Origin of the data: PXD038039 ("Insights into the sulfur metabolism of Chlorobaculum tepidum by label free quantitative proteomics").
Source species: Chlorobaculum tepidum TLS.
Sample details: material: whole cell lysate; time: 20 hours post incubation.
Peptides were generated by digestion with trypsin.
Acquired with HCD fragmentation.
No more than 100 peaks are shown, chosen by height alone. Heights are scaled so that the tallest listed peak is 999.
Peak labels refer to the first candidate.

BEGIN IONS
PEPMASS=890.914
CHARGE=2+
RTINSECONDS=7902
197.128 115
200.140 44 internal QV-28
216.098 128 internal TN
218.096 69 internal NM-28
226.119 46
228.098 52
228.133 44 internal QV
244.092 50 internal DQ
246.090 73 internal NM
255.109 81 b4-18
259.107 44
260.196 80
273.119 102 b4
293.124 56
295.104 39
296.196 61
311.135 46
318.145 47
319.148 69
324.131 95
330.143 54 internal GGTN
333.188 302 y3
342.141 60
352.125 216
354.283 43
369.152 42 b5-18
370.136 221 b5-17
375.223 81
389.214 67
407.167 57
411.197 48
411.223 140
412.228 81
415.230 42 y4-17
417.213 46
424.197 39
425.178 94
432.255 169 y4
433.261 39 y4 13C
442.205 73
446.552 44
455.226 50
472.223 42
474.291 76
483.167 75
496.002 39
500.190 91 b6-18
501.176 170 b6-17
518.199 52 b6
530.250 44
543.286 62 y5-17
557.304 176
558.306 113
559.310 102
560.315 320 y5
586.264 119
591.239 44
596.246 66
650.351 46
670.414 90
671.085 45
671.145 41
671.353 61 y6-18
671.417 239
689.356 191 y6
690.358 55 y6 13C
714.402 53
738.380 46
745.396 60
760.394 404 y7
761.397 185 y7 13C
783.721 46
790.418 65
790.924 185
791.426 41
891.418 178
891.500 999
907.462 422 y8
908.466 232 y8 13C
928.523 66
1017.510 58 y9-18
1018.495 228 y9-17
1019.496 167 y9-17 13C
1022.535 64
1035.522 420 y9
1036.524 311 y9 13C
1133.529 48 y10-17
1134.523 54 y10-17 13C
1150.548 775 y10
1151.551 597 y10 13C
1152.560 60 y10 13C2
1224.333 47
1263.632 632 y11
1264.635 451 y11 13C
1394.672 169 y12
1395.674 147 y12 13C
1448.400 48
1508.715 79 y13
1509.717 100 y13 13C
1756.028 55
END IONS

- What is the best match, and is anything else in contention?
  {"GGGTNMLDQFAEQVGTR": 0.99}